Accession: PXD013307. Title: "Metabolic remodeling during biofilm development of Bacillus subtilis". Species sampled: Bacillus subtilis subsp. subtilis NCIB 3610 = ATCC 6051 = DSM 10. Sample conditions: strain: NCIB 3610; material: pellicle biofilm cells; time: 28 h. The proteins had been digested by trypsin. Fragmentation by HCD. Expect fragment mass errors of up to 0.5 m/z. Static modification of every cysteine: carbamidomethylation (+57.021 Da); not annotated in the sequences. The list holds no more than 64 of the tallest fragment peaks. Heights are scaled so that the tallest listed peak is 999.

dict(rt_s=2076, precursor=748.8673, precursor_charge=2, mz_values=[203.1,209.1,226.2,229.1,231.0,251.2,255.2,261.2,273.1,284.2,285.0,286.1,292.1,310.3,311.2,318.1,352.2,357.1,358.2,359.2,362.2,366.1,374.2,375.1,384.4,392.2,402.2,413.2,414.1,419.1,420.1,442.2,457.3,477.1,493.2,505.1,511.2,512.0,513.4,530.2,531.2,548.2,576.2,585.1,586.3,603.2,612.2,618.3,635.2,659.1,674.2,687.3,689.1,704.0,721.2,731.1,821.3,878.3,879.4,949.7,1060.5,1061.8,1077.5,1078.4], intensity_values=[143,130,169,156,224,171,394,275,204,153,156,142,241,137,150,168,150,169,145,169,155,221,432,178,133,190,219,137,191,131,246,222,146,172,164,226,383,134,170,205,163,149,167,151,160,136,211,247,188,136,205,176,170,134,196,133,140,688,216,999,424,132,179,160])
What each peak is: 878.3 is y7, 374.2 is y3, 255.2 is b4-18, 511.2 is y4, 261.2 is y2, 420.1 is b5, 402.2 is b5-18, 879.4 is y7 M+1, 674.2 is y5, 530.2 is b6-18, 273.1 is b4, 392.2 is a5, 1077.5 is y9, 357.1 is y3-17, 493.2 is y4-18, 548.2 is b6, 821.3 is y6
Assignment: GASGFQAGFYHLNK
Confidence in the match: secure, 99%
Lower-ranked matches: nothing close
Calculated mass: 1495.7208 Da | Mass error: -0.5 ppm | Protein: Endolytic murein transglycosylase (mltG, O34758) | Protein positions: 87-100 | Neutral mass: 1495.720 Da